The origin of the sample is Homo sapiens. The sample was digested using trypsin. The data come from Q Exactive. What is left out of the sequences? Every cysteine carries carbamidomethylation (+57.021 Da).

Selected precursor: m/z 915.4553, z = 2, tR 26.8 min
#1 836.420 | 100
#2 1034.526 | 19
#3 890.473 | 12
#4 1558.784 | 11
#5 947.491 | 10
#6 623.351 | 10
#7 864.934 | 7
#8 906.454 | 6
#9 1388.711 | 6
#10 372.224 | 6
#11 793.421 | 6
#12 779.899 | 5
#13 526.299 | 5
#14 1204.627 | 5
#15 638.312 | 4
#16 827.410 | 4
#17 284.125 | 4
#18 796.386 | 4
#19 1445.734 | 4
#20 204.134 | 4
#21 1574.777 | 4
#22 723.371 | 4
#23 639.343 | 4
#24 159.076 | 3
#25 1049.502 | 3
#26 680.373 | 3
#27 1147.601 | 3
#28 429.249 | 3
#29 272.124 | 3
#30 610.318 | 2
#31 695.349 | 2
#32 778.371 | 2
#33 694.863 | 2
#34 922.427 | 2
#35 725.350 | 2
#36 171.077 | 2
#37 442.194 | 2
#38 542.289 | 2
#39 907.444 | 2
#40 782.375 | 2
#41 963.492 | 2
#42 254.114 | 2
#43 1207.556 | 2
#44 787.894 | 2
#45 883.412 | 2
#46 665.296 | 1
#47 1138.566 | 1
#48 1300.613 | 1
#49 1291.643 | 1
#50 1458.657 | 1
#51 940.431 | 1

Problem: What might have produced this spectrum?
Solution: TGP(+15.99)P(+15.99)GPSGISGPP(+15.99)GPPGPAGK
Conf.: 90%
Lower-ranked matches: none found

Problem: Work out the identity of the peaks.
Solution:
b(2) 159.08
int(GP(+15.99)) 171.08
y(2) 204.13
b(3)-H2O 254.11
b(3) 272.12
int(GP(+15.99)P(+15.99)) 284.13
y(4) 372.22
y(5) 429.25
b(5) 442.19
y(6) 526.30
y(7) 623.35
b(8)-H2O 665.30
y(8) 680.37
y(16)++ 694.86
y(17)++ 723.37
b(9)-H2O 778.37
y(18)++ 779.90
y(9) 793.42
b(9) 796.39
y(19)-H2O++ 827.41
y(19)++ 836.42
y(20)++ 864.93
b(10) 883.41
y(10) 890.47
precursor-H2O++ 906.45
b(11)-H2O 922.43
b(11) 940.43
y(11) 947.49
y(12) 1034.53
y(13) 1147.60
y(14) 1204.63
b(14) 1207.56
y(16) 1388.71
y(17) 1445.73
y(18) 1558.78

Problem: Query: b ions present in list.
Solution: b2, b3, b5, b9, b10, b11 and b14.

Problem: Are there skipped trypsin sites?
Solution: There are none.

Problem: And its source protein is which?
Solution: Collagen alpha-2(I) chain (COL1A2, P08123), residues 795 to 815.

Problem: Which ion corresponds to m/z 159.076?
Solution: The peak at m/z 159.076 is b(2): the first 2 residues (TG), charge 1+.